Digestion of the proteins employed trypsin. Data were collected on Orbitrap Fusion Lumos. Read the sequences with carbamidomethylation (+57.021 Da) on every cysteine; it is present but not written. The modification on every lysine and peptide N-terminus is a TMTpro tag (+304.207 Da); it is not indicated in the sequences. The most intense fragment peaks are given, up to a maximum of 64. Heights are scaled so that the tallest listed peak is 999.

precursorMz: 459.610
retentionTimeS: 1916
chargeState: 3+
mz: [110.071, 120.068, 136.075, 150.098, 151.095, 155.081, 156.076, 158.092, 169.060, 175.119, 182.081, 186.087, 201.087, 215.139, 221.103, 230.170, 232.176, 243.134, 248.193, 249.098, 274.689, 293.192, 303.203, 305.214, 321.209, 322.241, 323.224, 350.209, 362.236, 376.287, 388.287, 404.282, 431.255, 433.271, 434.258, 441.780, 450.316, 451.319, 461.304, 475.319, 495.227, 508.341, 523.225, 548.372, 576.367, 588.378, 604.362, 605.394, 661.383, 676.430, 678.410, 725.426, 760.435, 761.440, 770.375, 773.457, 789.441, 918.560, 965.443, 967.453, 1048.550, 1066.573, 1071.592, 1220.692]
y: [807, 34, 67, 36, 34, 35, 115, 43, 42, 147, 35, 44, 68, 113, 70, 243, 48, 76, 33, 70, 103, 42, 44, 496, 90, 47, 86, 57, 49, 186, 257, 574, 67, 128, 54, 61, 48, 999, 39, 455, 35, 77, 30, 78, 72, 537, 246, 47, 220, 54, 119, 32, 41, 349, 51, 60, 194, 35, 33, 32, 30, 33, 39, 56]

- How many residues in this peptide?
  The peptide is 7 residues long.

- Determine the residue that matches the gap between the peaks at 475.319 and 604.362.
  The gap equals 129.043 and corresponds to glutamate (E), which has a residue mass of 129.043.

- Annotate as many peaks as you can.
  y1 451.319, y2 588.378, y4 773.457, b1 404.282, b2 475.319, b3 604.362, b4 661.383, b5 789.441, y3-17^2+ 350.209, a1 376.287, a3 576.367, internal GQ-28 158.092, internal GQ 186.087, internal AE 201.087, imm. H 110.071, intact tag 305.214

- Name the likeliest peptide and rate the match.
  VAEGQHK
Posterior probability: 0.99

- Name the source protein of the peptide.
  Lon protease homolog 2, peroxisomal (Lonp2, Q9DBN5), residues 579 to 585.